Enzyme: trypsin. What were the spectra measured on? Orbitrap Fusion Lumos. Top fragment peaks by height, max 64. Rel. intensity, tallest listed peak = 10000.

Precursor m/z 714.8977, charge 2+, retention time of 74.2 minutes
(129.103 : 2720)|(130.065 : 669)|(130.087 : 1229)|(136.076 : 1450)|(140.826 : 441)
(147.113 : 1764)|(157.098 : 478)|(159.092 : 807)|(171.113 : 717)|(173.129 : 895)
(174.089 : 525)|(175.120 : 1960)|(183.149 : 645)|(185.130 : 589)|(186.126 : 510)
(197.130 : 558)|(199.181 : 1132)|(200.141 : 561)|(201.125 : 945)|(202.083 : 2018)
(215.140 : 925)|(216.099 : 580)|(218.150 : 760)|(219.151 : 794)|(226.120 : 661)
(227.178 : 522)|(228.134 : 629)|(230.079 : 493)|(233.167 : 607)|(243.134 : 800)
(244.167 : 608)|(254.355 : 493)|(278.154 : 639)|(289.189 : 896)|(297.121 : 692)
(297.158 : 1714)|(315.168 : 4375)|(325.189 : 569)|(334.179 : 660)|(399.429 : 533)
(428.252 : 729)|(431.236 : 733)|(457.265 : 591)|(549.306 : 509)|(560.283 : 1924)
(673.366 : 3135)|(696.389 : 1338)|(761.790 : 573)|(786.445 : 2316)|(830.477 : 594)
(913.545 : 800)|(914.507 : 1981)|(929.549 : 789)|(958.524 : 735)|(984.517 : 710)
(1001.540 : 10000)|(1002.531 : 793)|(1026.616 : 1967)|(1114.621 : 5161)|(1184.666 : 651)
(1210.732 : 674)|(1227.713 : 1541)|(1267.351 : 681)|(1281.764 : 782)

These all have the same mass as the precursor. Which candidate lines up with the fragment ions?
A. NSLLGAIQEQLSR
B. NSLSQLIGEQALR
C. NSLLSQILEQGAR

The answer is C, NSLLSQILEQGAR. The number of matched b and y ions is 7 for A, 7 for B and 12 for C.

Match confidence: 99%
Fragment matches: [(175.120, "y1"), (431.236, "y4"), (560.283, "y5"), (673.366, "y6"), (786.445, "y7"), (914.507, "y8"), (1001.540, "y9"), (1114.621, "y10"), (1227.713, "y11"), (202.083, "b2"), (315.168, "b3"), (428.252, "b4"), (984.517, "y9-NH3"), (549.306, "y10-NH3^2"), (297.158, "b3-H2O"), (174.089, "a2"), (173.129, "int. SL-CO"), (199.181, "int. LL-CO"), (201.125, "int. SL"), (215.140, "int. LE-CO"), (216.099, "int. SQ"), (227.178, "int. LL"), (243.134, "int. LE")]